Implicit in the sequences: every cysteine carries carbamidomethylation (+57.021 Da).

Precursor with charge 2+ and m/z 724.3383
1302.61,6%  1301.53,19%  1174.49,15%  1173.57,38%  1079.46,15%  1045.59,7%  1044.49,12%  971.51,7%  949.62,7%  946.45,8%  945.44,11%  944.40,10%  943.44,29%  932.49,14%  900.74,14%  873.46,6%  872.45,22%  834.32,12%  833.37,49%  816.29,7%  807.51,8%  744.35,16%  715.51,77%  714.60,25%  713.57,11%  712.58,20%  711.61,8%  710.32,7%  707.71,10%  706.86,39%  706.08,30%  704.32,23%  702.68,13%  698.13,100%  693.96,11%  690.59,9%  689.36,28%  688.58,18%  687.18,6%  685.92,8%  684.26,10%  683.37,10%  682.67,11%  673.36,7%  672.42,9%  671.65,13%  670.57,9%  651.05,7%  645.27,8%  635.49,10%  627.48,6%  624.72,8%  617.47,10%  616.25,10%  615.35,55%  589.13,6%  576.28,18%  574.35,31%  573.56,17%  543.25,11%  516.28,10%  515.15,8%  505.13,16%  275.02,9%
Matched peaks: y2 275.02 | y4 505.13 | b5 516.28 | y5 576.28 | b6 615.35 | b6+i 616.25 | y6-NH3 687.18 | y6 704.32 | p-H2O^2 715.51 | b7 744.35 | y7-NH3 816.29 | y7 833.37 | y7+i 834.32 | b8 872.45 | b8+i 873.46 | y8 932.49 | b9 943.44 | b9+i 944.40 | b10 1044.49 | b10+i 1045.59 | y9 1079.46 | b11 1173.57 | b11+i 1174.49 | b12 1301.53 | b12+i 1302.61
Potential peptides: {"EAPAFVEQATEQQ": 0.98}
Chemical formula: C62H94N16O24
Precursor mass error: -0.4 ppm
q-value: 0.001
Peptide ends: one end was not made by the enzyme

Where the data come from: Only two runs are present: one labelled as a control and one labelled 'PDSSalt', probably a salt treatment or a different sample type. Proteins were subjected to digestion with trypsin. Fragmentation: CID. Fragment tolerance: 0.5 m/z.